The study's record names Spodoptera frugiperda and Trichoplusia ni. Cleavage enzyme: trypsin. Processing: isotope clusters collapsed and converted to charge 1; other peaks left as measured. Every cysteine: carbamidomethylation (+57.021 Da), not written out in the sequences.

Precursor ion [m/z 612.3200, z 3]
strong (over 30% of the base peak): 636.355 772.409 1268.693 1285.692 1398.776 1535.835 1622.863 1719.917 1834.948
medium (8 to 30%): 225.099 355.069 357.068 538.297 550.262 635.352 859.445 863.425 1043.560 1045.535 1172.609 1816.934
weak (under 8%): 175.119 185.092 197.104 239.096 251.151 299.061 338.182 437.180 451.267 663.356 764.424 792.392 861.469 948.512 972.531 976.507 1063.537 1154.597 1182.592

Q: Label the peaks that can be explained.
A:
175.119,y1 +R
451.267,y3 +YI
538.297,y4 +S
635.352,y5 +P
772.409,y6 +H
859.445,y7 +S
972.531,y8 +L
1043.560,y9 +A
1172.609,y10 +E
1285.692,y11 +L
1398.776,y12 +L
1535.835,y13 +H
1622.863,y14 +S
1719.917,y15 +P
437.180,b4
550.262,b5 +L
663.356,b6 +L
792.392,b7 +E
863.425,b8 +A
976.507,b9 +L
1063.537,b10 +S
1154.597,y10-H2O
1045.535,b10-H2O
1182.592,b11-H2O
185.092,a2
948.512,a9
1834.948,precursor
197.104,internal-SH-CO
225.099,internal-SH
251.151,internal-HL
338.182,internal-SHL

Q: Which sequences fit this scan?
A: DPSHLLEALSHPSYIR
Certainty: 99%

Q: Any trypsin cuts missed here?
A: Count: 0.

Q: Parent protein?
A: Endoribonuclease Dicer (LOC113498214, A0A7E5W011, Trichoplusia ni), residues 1843 to 1858 (other genes whose proteins hold it: 1).

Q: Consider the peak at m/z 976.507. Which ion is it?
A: The signal at m/z 976.507 is annotated b9: the first 9 residues (DPSHLLEAL), charge 1+.